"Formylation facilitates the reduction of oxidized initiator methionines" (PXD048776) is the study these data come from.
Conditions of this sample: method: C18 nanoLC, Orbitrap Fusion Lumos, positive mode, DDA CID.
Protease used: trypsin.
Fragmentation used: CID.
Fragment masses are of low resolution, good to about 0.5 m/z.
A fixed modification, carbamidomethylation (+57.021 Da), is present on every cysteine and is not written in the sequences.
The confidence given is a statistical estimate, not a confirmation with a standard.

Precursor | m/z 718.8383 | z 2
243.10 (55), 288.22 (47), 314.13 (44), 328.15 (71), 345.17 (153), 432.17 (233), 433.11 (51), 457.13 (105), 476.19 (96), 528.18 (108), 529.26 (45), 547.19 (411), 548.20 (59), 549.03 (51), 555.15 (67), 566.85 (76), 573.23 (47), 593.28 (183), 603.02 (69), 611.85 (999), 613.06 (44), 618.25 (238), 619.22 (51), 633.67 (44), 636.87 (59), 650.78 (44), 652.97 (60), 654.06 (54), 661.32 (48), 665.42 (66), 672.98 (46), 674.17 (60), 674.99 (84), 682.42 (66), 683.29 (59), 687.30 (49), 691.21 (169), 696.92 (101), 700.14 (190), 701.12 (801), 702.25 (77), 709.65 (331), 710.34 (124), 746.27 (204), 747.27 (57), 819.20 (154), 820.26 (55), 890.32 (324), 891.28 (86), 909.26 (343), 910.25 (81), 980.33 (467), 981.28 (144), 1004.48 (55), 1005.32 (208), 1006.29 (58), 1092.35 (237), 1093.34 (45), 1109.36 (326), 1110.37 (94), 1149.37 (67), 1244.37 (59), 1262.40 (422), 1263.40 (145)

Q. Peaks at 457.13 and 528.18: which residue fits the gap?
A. The gap equals 71.05 and corresponds to alanine (A), which has a residue mass of 71.04.

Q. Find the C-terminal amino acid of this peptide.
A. Arginine, symbol R.

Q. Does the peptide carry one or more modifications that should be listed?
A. Yes, report dioxidation on M6.

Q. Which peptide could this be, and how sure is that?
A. DVLEAM(+31.99)QADSGIR, probable, 90%

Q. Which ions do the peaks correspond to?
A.
288.22: y2
345.17: y3
432.17: y4
547.19: y5
618.25: y6
746.27: y7
909.26: y8
980.33: y9
1109.36: y10
555.15: y10++
611.85: y11++
661.32: y12++
457.13: b4
528.18: b5
691.21: b6
819.20: b7
890.32: b8
1005.32: b9
1092.35: b10
1149.37: b11
1262.40: b12
674.17: b6-NH3
1244.37: b12-H2O
709.65: precursor-H2O++
433.11: y4 isotope
548.20: y5 isotope
619.22: y6 isotope
747.27: y7 isotope
820.26: b7 isotope
910.25: y8 isotope
981.28: y9 isotope
1006.29: b9 isotope
1093.34: b10 isotope
1110.37: y10 isotope
1263.40: b12 isotope

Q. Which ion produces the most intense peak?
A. mz=611.85; ion=y11++; description=the last 11 residues (LEAMQADSGIR), charge 2+

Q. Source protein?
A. Glycerol kinase (glpK, P0A6F4), residues 391 to 403.